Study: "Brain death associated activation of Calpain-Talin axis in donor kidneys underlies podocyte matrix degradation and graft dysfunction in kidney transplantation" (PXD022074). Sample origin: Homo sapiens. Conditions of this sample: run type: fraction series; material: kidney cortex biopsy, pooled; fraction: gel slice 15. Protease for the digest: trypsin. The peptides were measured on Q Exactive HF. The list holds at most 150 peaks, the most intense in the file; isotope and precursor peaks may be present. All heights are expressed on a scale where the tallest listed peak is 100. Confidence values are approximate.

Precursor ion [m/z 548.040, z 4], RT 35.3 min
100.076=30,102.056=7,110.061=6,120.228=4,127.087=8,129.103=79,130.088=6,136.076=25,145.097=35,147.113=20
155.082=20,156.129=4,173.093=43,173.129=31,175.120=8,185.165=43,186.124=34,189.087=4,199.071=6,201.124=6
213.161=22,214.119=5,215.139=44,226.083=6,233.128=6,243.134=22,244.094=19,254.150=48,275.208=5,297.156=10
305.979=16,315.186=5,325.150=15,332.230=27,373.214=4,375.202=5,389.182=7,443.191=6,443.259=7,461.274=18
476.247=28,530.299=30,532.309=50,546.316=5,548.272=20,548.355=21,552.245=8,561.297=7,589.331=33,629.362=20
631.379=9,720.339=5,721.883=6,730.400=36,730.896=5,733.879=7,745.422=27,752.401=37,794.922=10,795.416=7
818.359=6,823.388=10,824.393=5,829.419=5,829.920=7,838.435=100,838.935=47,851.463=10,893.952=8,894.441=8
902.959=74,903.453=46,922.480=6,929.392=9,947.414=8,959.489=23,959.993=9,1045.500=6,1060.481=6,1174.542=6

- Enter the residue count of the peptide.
  It has 21 residues.

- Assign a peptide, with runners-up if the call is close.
  ATVLESEGTRESAINVAEGKK - almost certain, 99%

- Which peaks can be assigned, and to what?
  147.113 y1, 275.208 y2, 332.230 y3, 461.274 y4, 532.309 y5, 631.379 y6, 745.422 y7, 373.214 y7²⁺, 730.400 y14²⁺, 794.922 y15²⁺, 838.435 y16²⁺, 902.959 y17²⁺, 959.489 y18²⁺, 173.093 b2, 829.419 b16²⁺, 129.103 y1-H2O, 130.088 y1-NH3, 443.259 y4-H2O, 721.883 y14-NH3²⁺, 829.920 y16-NH3²⁺, 893.952 y17-H2O²⁺, 894.441 y17-NH3²⁺, 155.082 b2-H2O, 254.150 b3-H2O, 145.097 a2, 173.129 internal TV-CO, 185.165 internal VL-CO, 186.124 internal GK, 201.124 internal TV, 213.161 internal VL, 214.119 internal NV, 215.139 internal LE-CO, 243.134 internal LE, 102.056 imm(E), 730.896 y14²⁺ M+1, 838.935 y16²⁺ M+1, 903.453 y17²⁺ M+1, 959.993 y18²⁺ M+1

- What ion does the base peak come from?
  m/z 838.435 represents y16²⁺, namely the last 16 residues (SEGTRESAINVAEGKK), charge 2+.

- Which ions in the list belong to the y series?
  y1, y2, y3, y4, y5, y6, y7, y14, y15, y16, y17 and y18.

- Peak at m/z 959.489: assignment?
  At m/z 959.489 the ion is y18²⁺, which denotes the last 18 residues (LESEGTRESAINVAEGKK), charge 2+.

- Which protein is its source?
  Stomatin-like protein 2, mitochondrial (STOML2, Q9UJZ1), residues 202 to 222.